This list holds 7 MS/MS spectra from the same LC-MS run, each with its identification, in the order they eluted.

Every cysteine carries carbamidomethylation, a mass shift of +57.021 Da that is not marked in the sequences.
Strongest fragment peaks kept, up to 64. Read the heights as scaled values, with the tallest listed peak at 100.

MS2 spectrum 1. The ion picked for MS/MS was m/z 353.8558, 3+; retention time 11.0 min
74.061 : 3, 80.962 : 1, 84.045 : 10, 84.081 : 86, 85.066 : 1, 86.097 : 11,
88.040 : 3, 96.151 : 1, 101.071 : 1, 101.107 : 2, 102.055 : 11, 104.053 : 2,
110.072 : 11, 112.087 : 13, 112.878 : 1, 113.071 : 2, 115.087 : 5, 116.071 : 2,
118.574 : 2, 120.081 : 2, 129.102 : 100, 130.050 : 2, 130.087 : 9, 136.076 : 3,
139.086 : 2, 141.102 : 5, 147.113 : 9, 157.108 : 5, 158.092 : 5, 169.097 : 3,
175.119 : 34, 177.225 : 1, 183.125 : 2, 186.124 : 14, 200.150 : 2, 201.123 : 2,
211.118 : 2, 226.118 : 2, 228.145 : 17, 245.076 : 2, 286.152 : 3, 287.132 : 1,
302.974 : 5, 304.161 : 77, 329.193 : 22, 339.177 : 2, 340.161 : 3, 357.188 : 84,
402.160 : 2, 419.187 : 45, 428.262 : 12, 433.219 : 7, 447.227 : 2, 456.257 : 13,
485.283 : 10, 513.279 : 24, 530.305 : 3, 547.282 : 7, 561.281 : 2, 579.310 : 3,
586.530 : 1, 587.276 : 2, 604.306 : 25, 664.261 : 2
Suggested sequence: RAEVGKDER (confident)
Intensity explained: 72%
Bond coverage: 7 of 8
Source protein: Band 4.1-like protein 2 (EPB41L2, O43491)
Protein positions: 695-703
Fragment ions:
74.061 : 3 [unknown], 80.962 : 1 [unknown], 84.045 : 10 [imm E-H2O], 84.081 : 86 [imm K-NH3], 85.066 : 1 [unknown], 86.097 : 11 [unknown],
88.040 : 3 [imm D], 96.151 : 1 [unknown], 101.071 : 1 [unknown], 101.107 : 2 [imm K], 102.055 : 11 [imm E], 104.053 : 2 [unknown],
110.072 : 11 [unknown], 112.087 : 13 [imm R-NH3], 112.878 : 1 [unknown], 113.071 : 2 [unknown], 115.087 : 5 [unknown], 116.071 : 2 [unknown],
118.574 : 2 [unknown], 120.081 : 2 [unknown], 129.102 : 100 [unknown], 130.050 : 2 [unknown], 130.087 : 9 [unknown], 136.076 : 3 [unknown],
139.086 : 2 [unknown], 141.102 : 5 [unknown], 147.113 : 9 [unknown], 157.108 : 5 [y1-H2O], 158.092 : 5 [y1-NH3], 169.097 : 3 [unknown],
175.119 : 34 [y1], 177.225 : 1 [unknown], 183.125 : 2 [unknown], 186.124 : 14 [GK internal], 200.150 : 2 [a2], 201.123 : 2 [unknown],
211.118 : 2 [b2-NH3], 226.118 : 2 [unknown], 228.145 : 17 [b2], 245.076 : 2 [DE internal], 286.152 : 3 [y2-H2O], 287.132 : 1 [y2-NH3],
302.974 : 5 [unknown], 304.161 : 77 [y2], 329.193 : 22 [a3], 339.177 : 2 [b3-H2O], 340.161 : 3 [b3-NH3], 357.188 : 84 [b3],
402.160 : 2 [y3-NH3], 419.187 : 45 [y3], 428.262 : 12 [a4], 433.219 : 7 [unknown], 447.227 : 2 [unknown], 456.257 : 13 [b4],
485.283 : 10 [a5], 513.279 : 24 [b5], 530.305 : 3 [unknown], 547.282 : 7 [y4], 561.281 : 2 [unknown], 579.310 : 3 [unknown],
586.530 : 1 [unknown], 587.276 : 2 [y5-NH3], 604.306 : 25 [y5], 664.261 : 2 [unknown]

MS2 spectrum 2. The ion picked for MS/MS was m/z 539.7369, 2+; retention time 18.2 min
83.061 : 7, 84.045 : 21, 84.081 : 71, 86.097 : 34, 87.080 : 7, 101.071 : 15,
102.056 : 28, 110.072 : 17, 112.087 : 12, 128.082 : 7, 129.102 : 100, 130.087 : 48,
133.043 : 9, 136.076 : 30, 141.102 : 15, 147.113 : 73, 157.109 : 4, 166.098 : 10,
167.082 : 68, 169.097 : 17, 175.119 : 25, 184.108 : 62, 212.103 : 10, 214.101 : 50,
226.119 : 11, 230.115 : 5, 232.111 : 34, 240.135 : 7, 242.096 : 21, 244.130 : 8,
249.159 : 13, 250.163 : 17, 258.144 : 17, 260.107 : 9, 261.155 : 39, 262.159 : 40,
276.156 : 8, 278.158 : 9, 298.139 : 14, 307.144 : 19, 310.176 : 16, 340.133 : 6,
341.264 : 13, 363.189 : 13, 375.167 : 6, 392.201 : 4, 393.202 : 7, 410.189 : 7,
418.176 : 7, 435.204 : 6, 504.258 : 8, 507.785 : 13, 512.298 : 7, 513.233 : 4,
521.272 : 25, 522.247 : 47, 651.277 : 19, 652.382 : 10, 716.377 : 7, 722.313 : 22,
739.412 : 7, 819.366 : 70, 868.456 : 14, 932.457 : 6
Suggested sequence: QMPAESQCK (confident)
Intensity explained: 45%
Bond coverage: 6 of 8
Source protein: Ankyrin repeat domain-containing protein 50 (ANKRD50, Q9ULJ7)
Protein positions: 1321-1329
Fragment ions:
83.061 : 7 [unknown], 84.045 : 21 [imm E-H2O], 84.081 : 71 [imm K-NH3], 86.097 : 34 [unknown], 87.080 : 7 [unknown], 101.071 : 15 [a1],
102.056 : 28 [imm E], 110.072 : 17 [unknown], 112.087 : 12 [unknown], 128.082 : 7 [unknown], 129.102 : 100 [y1-H2O], 130.087 : 48 [y1-NH3],
133.043 : 9 [imm C(cam)], 136.076 : 30 [unknown], 141.102 : 15 [unknown], 147.113 : 73 [y1], 157.109 : 4 [unknown], 166.098 : 10 [unknown],
167.082 : 68 [unknown], 169.097 : 17 [unknown], 175.119 : 25 [unknown], 184.108 : 62 [unknown], 212.103 : 10 [unknown], 214.101 : 50 [unknown],
226.119 : 11 [unknown], 230.115 : 5 [unknown], 232.111 : 34 [a2], 240.135 : 7 [unknown], 242.096 : 21 [b2-H2O], 244.130 : 8 [unknown],
249.159 : 13 [unknown], 250.163 : 17 [unknown], 258.144 : 17 [unknown], 260.107 : 9 [b2], 261.155 : 39 [unknown], 262.159 : 40 [unknown],
276.156 : 8 [unknown], 278.158 : 9 [unknown], 298.139 : 14 [PAE internal], 307.144 : 19 [y2], 310.176 : 16 [unknown], 340.133 : 6 [b3-NH3],
341.264 : 13 [unknown], 363.189 : 13 [unknown], 375.167 : 6 [unknown], 392.201 : 4 [unknown], 393.202 : 7 [unknown], 410.189 : 7 [y7^2+],
418.176 : 7 [y3-NH3], 435.204 : 6 [y3], 504.258 : 8 [unknown], 507.785 : 13 [unknown], 512.298 : 7 [unknown], 513.233 : 4 [PAESQ internal],
521.272 : 25 [unknown], 522.247 : 47 [unknown], 651.277 : 19 [y5], 652.382 : 10 [unknown], 716.377 : 7 [unknown], 722.313 : 22 [y6],
739.412 : 7 [unknown], 819.366 : 70 [y7], 868.456 : 14 [unknown], 932.457 : 6 [unknown]

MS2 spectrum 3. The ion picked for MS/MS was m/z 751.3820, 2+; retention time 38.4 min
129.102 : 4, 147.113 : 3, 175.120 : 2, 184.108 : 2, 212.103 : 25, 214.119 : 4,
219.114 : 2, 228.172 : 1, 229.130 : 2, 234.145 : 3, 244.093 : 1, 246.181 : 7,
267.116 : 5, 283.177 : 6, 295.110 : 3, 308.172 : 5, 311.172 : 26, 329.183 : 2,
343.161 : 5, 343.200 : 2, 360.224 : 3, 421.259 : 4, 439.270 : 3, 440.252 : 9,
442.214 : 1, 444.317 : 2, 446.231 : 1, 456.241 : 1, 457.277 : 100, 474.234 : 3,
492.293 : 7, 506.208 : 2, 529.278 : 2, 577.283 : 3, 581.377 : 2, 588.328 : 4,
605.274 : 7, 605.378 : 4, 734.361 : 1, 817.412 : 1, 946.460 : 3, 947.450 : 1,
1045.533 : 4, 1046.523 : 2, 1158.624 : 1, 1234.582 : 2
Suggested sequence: VNEIVETNRPDSK isolated at M+1 (fairly confident)
Intensity explained: 11%
Bond coverage: 8 of 12
Source protein: 26S proteasome non-ATPase regulatory subunit 6 (PSMD6, Q15008)
Protein positions: 350-362
Fragment ions:
129.102 : 4 [y1-H2O], 147.113 : 3 [y1], 175.120 : 2 [unknown], 184.108 : 2 [unknown], 212.103 : 25 [unknown], 214.119 : 4 [b2],
219.114 : 2 [unknown], 228.172 : 1 [unknown], 229.130 : 2 [unknown], 234.145 : 3 [y2], 244.093 : 1 [unknown], 246.181 : 7 [unknown],
267.116 : 5 [unknown], 283.177 : 6 [unknown], 295.110 : 3 [unknown], 308.172 : 5 [unknown], 311.172 : 26 [unknown], 329.183 : 2 [unknown],
343.161 : 5 [b3], 343.200 : 2 [unknown], 360.224 : 3 [unknown], 421.259 : 4 [unknown], 439.270 : 3 [unknown], 440.252 : 9 [unknown],
442.214 : 1 [unknown], 444.317 : 2 [unknown], 446.231 : 1 [y4], 456.241 : 1 [b4], 457.277 : 100 [unknown], 474.234 : 3 [unknown],
492.293 : 7 [unknown], 506.208 : 2 [unknown], 529.278 : 2 [unknown], 577.283 : 3 [unknown], 581.377 : 2 [unknown], 588.328 : 4 [unknown],
605.274 : 7 [unknown], 605.378 : 4 [unknown], 734.361 : 1 [unknown], 817.412 : 1 [y7], 946.460 : 3 [y8], 947.450 : 1 [unknown],
1045.533 : 4 [y9], 1046.523 : 2 [unknown], 1158.624 : 1 [y10], 1234.582 : 2 [unknown]

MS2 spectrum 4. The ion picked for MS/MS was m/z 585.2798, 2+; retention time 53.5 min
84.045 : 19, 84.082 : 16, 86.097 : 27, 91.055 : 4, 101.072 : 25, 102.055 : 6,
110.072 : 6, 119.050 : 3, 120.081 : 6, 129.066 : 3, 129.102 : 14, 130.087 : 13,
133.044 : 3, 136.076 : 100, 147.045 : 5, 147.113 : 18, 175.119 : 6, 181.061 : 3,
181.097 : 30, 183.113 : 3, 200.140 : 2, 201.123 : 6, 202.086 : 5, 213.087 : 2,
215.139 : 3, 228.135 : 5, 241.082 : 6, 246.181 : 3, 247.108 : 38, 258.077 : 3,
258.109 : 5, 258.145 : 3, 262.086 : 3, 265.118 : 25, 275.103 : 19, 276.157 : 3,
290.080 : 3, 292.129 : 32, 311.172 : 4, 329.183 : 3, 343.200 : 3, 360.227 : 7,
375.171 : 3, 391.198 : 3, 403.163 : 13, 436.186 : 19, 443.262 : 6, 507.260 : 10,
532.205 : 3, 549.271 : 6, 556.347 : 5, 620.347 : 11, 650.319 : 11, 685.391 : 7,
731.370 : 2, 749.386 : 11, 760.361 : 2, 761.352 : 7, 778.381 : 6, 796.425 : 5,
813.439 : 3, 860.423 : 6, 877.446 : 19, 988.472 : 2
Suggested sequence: YQVQTICEK isolated at M+1 (fairly confident)
Intensity explained: 64%
Bond coverage: 7 of 8
Source protein: Protein TASOR (TASOR, Q9UK61)
Protein positions: 189-197
Fragment ions:
84.045 : 19 [imm E-H2O], 84.082 : 16 [imm K-NH3], 86.097 : 27 [imm L/I], 91.055 : 4 [unknown], 101.072 : 25 [imm Q], 102.055 : 6 [imm E],
110.072 : 6 [unknown], 119.050 : 3 [unknown], 120.081 : 6 [unknown], 129.066 : 3 [unknown], 129.102 : 14 [y1-H2O], 130.087 : 13 [y1-NH3],
133.044 : 3 [imm C(cam)], 136.076 : 100 [imm Y], 147.045 : 5 [unknown], 147.113 : 18 [y1], 175.119 : 6 [unknown], 181.061 : 3 [unknown],
181.097 : 30 [unknown], 183.113 : 3 [unknown], 200.140 : 2 [QV-CO internal], 201.123 : 6 [unknown], 202.086 : 5 [unknown], 213.087 : 2 [unknown],
215.139 : 3 [TI internal], 228.135 : 5 [QV internal], 241.082 : 6 [unknown], 246.181 : 3 [unknown], 247.108 : 38 [unknown], 258.077 : 3 [unknown],
258.109 : 5 [unknown], 258.145 : 3 [y2-H2O], 262.086 : 3 [CE-CO internal], 265.118 : 25 [unknown], 275.103 : 19 [b2-NH3], 276.157 : 3 [y2],
290.080 : 3 [CE internal], 292.129 : 32 [b2], 311.172 : 4 [VQT-H2O internal], 329.183 : 3 [VQT internal], 343.200 : 3 [QTI internal], 360.227 : 7 [unknown],
375.171 : 3 [TIC internal], 391.198 : 3 [b3], 403.163 : 13 [ICE internal], 436.186 : 19 [y3], 443.262 : 6 [unknown], 507.260 : 10 [unknown],
532.205 : 3 [unknown], 549.271 : 6 [y4], 556.347 : 5 [unknown], 620.347 : 11 [unknown], 650.319 : 11 [y5], 685.391 : 7 [unknown],
731.370 : 2 [unknown], 749.386 : 11 [unknown], 760.361 : 2 [y6-H2O], 761.352 : 7 [y6-NH3], 778.381 : 6 [y6], 796.425 : 5 [unknown],
813.439 : 3 [unknown], 860.423 : 6 [y7-NH3], 877.446 : 19 [y7], 988.472 : 2 [y8-NH3]

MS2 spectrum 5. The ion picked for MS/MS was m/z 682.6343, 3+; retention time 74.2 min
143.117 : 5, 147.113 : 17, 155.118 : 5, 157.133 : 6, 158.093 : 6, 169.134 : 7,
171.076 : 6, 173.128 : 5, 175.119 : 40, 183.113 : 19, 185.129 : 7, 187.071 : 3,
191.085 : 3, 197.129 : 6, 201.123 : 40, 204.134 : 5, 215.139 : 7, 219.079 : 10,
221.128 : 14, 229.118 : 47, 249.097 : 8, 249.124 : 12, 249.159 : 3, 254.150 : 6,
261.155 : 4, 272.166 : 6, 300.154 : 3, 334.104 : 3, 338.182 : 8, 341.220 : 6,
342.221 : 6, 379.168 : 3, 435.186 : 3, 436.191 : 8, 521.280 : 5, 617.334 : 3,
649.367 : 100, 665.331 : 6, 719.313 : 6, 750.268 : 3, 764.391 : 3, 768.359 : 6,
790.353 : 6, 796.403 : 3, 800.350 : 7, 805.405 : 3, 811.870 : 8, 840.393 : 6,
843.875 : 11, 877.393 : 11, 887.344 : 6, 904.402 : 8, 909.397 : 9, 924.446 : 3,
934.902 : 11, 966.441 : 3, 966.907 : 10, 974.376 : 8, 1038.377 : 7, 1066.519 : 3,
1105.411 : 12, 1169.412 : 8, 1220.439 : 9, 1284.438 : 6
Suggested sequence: IDMSSNNGCM[Oxidation]RDPTLYR (confident)
Intensity explained: 55%
Bond coverage: 8 of 16
Source protein: Bifunctional glutamate/proline--tRNA ligase (EPRS1, P07814)
Protein positions: 342-358
Fragment ions:
143.117 : 5 [unknown], 147.113 : 17 [unknown], 155.118 : 5 [unknown], 157.133 : 6 [unknown], 158.093 : 6 [y1-NH3], 169.134 : 7 [unknown],
171.076 : 6 [unknown], 173.128 : 5 [unknown], 175.119 : 40 [y1], 183.113 : 19 [unknown], 185.129 : 7 [unknown], 187.071 : 3 [unknown],
191.085 : 3 [MS-CO internal], 197.129 : 6 [TL-H2O internal], 201.123 : 40 [a2], 204.134 : 5 [unknown], 215.139 : 7 [TL internal], 219.079 : 10 [MS internal],
221.128 : 14 [unknown], 229.118 : 47 [b2], 249.097 : 8 [unknown], 249.124 : 12 [unknown], 249.159 : 3 [unknown], 254.150 : 6 [unknown],
261.155 : 4 [unknown], 272.166 : 6 [unknown], 300.154 : 3 [unknown], 334.104 : 3 [DMS internal], 338.182 : 8 [y2], 341.220 : 6 [unknown],
342.221 : 6 [unknown], 379.168 : 3 [unknown], 435.186 : 3 [unknown], 436.191 : 8 [unknown], 521.280 : 5 [unknown], 617.334 : 3 [unknown],
649.367 : 100 [y5], 665.331 : 6 [unknown], 719.313 : 6 [unknown], 750.268 : 3 [unknown], 764.391 : 3 [y6], 768.359 : 6 [y13-CH4SO^2+],
790.353 : 6 [unknown], 796.403 : 3 [unknown], 800.350 : 7 [y13^2+], 805.405 : 3 [unknown], 811.870 : 8 [y14-CH4SO^2+], 840.393 : 6 [unknown],
843.875 : 11 [y14^2+], 877.393 : 11 [y15-CH4SO^2+], 887.344 : 6 [unknown], 904.402 : 8 [unknown], 909.397 : 9 [y15^2+], 924.446 : 3 [unknown],
934.902 : 11 [y16-CH4SO^2+], 966.441 : 3 [unknown], 966.907 : 10 [y16^2+], 974.376 : 8 [unknown], 1038.377 : 7 [unknown], 1066.519 : 3 [unknown],
1105.411 : 12 [unknown], 1169.412 : 8 [unknown], 1220.439 : 9 [unknown], 1284.438 : 6 [unknown]

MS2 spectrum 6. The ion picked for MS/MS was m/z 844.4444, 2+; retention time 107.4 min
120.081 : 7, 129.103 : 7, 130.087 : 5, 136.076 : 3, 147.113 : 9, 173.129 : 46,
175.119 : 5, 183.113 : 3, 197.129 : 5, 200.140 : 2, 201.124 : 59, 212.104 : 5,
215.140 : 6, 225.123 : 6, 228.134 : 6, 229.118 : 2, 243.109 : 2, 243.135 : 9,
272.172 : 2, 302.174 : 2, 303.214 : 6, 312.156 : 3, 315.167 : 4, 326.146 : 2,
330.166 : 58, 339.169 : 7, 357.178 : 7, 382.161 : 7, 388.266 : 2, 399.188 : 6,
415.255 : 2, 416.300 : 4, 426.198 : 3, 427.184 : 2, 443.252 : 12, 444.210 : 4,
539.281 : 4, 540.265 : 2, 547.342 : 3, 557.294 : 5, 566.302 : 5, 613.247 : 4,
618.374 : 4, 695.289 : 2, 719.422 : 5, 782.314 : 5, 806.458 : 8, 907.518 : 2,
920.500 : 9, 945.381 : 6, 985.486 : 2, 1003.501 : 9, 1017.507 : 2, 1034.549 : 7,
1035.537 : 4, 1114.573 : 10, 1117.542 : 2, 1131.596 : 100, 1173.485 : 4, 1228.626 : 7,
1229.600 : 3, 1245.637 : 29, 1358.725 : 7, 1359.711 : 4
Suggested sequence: SLELNPNNSTAMLRK (confident)
Intensity explained: 81%
Bond coverage: 13 of 14
Source protein: Protein SGT1 homolog (SUGT1, Q9Y2Z0)
Protein positions: 71-85
Fragment ions:
120.081 : 7 [unknown], 129.103 : 7 [y1-H2O], 130.087 : 5 [y1-NH3], 136.076 : 3 [unknown], 147.113 : 9 [y1], 173.129 : 46 [a2],
175.119 : 5 [unknown], 183.113 : 3 [b2-H2O], 197.129 : 5 [unknown], 200.140 : 2 [LN-CO internal], 201.124 : 59 [b2], 212.104 : 5 [NP internal],
215.140 : 6 [LE-CO internal], 225.123 : 6 [LE-H2O internal], 228.134 : 6 [LN internal], 229.118 : 2 [unknown], 243.109 : 2 [unknown], 243.135 : 9 [LE internal],
272.172 : 2 [unknown], 302.174 : 2 [a3], 303.214 : 6 [y2], 312.156 : 3 [b3-H2O], 315.167 : 4 [unknown], 326.146 : 2 [NPN internal],
330.166 : 58 [b3], 339.169 : 7 [ELN-H2O internal], 357.178 : 7 [ELN internal], 382.161 : 7 [unknown], 388.266 : 2 [unknown], 399.188 : 6 [unknown],
415.255 : 2 [a4], 416.300 : 4 [y3], 426.198 : 3 [unknown], 427.184 : 2 [unknown], 443.252 : 12 [b4], 444.210 : 4 [unknown],
539.281 : 4 [b5-H2O], 540.265 : 2 [b5-NH3], 547.342 : 3 [y4], 557.294 : 5 [b5], 566.302 : 5 [y10^2+], 613.247 : 4 [unknown],
618.374 : 4 [y5], 695.289 : 2 [unknown], 719.422 : 5 [y6], 782.314 : 5 [unknown], 806.458 : 8 [y7], 907.518 : 2 [unknown],
920.500 : 9 [y8], 945.381 : 6 [unknown], 985.486 : 2 [unknown], 1003.501 : 9 [unknown], 1017.507 : 2 [unknown], 1034.549 : 7 [y9],
1035.537 : 4 [unknown], 1114.573 : 10 [y10-NH3], 1117.542 : 2 [unknown], 1131.596 : 100 [y10], 1173.485 : 4 [unknown], 1228.626 : 7 [unknown],
1229.600 : 3 [unknown], 1245.637 : 29 [y11], 1358.725 : 7 [y12], 1359.711 : 4 [unknown]

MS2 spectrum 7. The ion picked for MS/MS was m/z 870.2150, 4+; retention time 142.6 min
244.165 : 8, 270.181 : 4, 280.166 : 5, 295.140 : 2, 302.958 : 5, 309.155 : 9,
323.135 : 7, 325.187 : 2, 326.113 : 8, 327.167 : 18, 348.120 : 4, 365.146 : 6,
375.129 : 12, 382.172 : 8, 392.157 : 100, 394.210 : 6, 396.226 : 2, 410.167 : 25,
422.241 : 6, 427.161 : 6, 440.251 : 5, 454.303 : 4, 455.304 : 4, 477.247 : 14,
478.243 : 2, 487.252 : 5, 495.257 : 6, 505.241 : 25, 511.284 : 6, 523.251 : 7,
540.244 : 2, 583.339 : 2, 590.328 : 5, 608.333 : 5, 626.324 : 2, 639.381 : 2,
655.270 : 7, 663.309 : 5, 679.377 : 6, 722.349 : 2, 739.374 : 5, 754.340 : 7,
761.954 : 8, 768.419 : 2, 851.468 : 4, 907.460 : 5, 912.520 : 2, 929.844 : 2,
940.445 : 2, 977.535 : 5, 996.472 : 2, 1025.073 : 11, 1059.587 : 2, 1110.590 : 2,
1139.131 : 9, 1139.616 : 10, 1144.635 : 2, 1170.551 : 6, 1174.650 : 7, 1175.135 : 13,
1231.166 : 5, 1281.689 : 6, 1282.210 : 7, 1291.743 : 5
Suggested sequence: [Gln->pyro-Glu]-QNPSLPAPQTLAGGNPETAQPHAGTLPRPRPVPK (fairly confident)
Intensity explained: 58%
Bond coverage: 12 of 33
Source protein: Rho GTPase-activating protein 17 (ARHGAP17, Q68EM7)
Protein positions: 769-802
Fragment ions:
244.165 : 8 [y2], 270.181 : 4 [unknown], 280.166 : 5 [unknown], 295.140 : 2 [a3], 302.958 : 5 [unknown], 309.155 : 9 [PQT-H2O internal],
323.135 : 7 [b3], 325.187 : 2 [unknown], 326.113 : 8 [unknown], 327.167 : 18 [PQT internal], 348.120 : 4 [unknown], 365.146 : 6 [unknown],
375.129 : 12 [unknown], 382.172 : 8 [a4], 392.157 : 100 [b4-H2O], 394.210 : 6 [PAPQ internal], 396.226 : 2 [unknown], 410.167 : 25 [b4],
422.241 : 6 [unknown], 427.161 : 6 [unknown], 440.251 : 5 [PQTL internal], 454.303 : 4 [unknown], 455.304 : 4 [unknown], 477.247 : 14 [unknown],
478.243 : 2 [unknown], 487.252 : 5 [unknown], 495.257 : 6 [a5], 505.241 : 25 [b5-H2O], 511.284 : 6 [PQTLA internal], 523.251 : 7 [b5],
540.244 : 2 [unknown], 583.339 : 2 [unknown], 590.328 : 5 [unknown], 608.333 : 5 [unknown], 626.324 : 2 [unknown], 639.381 : 2 [unknown],
655.270 : 7 [unknown], 663.309 : 5 [unknown], 679.377 : 6 [unknown], 722.349 : 2 [unknown], 739.374 : 5 [unknown], 754.340 : 7 [unknown],
761.954 : 8 [y14^2+], 768.419 : 2 [unknown], 851.468 : 4 [unknown], 907.460 : 5 [unknown], 912.520 : 2 [unknown], 929.844 : 2 [y27^3+],
940.445 : 2 [unknown], 977.535 : 5 [unknown], 996.472 : 2 [unknown], 1025.073 : 11 [y19^2+], 1059.587 : 2 [unknown], 1110.590 : 2 [y21^2+],
1139.131 : 9 [y22^2+], 1139.616 : 10 [unknown], 1144.635 : 2 [unknown], 1170.551 : 6 [unknown], 1174.650 : 7 [y23^2+], 1175.135 : 13 [unknown],
1231.166 : 5 [y24^2+], 1281.689 : 6 [y25^2+], 1282.210 : 7 [unknown], 1291.743 : 5 [unknown]

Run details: The sample is from Homo sapiens. Experimental condition: material: cell line; strain: HEYA8. The peptides result from digestion with trypsin. Fragmented by HCD.